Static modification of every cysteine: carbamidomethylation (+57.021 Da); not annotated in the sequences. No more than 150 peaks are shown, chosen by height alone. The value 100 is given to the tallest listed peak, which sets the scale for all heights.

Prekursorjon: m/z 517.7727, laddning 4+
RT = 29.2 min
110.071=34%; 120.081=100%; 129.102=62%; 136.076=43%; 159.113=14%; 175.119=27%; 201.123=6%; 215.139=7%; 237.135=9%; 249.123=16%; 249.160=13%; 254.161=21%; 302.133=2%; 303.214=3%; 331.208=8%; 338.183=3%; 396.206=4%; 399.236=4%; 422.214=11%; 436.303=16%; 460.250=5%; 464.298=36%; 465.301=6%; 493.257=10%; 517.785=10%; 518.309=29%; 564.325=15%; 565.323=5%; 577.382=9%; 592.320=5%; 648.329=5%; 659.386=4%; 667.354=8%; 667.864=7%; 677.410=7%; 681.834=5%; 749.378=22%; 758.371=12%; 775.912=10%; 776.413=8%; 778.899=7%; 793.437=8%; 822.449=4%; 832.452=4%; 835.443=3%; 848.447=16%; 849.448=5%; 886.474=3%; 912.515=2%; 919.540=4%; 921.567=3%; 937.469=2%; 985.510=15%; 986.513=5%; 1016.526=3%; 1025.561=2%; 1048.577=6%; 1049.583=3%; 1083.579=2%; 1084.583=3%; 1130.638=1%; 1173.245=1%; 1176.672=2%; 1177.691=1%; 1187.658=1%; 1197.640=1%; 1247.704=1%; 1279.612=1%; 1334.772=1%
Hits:
* RPPILEDYVHVTSTEGVR (high)
Modified residues: none | Formula: C91H146N26O29 | Monoisotopic mass: 2067.0749 Da | Mass error: -6.4 ppm | Bond coverage: 12 of 17 | Protein: Chromosome transmission fidelity protein 18 homolog (CHTF18, Q8WVB6) | Protein positions: 170-187 | Species: Homo sapiens | Precursor neutral mass: 2067.062 Da
Peaks accounted for:
110.071: H immonium
136.076: Y immonium
175.119: y1
201.123: int VT
237.135: b2-17
254.161: b2
331.208: y3
338.183: int HVT
436.303: a4
460.250: y4
464.298: b4
465.301: b4 isotope
493.257: y9^2
577.382: b5
648.329: y6
681.834: y12^2
749.378: y7
848.447: y8
849.448: y8 isotope
985.510: y9
986.513: y9 isotope
1083.579: b9
1084.583: y10

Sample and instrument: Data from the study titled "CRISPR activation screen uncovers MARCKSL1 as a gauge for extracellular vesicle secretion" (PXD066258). Biological source: Homo sapiens. Cleavage enzyme: trypsin. Fragmentation was carried out by HCD.